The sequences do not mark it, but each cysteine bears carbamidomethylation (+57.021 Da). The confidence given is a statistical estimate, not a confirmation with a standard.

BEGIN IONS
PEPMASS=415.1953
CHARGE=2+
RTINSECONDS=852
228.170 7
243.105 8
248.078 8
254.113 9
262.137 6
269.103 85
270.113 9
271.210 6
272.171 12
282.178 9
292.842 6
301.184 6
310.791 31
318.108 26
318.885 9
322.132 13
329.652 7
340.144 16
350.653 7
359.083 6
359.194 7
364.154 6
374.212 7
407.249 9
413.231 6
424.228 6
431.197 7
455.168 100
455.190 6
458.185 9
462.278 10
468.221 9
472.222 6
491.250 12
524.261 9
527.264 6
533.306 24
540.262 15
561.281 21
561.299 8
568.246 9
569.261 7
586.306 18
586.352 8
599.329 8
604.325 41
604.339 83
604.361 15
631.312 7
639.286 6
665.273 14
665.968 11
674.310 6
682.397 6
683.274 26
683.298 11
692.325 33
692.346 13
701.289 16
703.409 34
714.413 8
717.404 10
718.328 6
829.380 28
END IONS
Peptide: HMADIDK
ID confidence: firm, 98%
Chemical formula: C34H56N10O12S
Calculated monoisotopic mass: 828.3800 Da
Explained intensity: 39%
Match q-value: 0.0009
Organism: Caulobacter vibrioides
Observed mass: 828.376 Da
Peptide ends: one end was not made by the enzyme
Marked peaks: 262.137 y2; 269.103 b2; 318.108 internal MAD; 322.132 b3-H2O; 340.144 b3; 455.168 b4; 561.281 y5; 568.246 b5; 665.273 b6-H2O; 674.310 y6-H2O; 683.274 b6; 692.325 y6; 829.380 precursor

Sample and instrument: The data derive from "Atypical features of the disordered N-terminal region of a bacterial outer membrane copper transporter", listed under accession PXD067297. Derived from Caulobacter vibrioides NA1000. Experimental condition: strain: NA1000; medium: PYE. The protease used was trypsin. Instrument for these spectra: timsTOF Pro.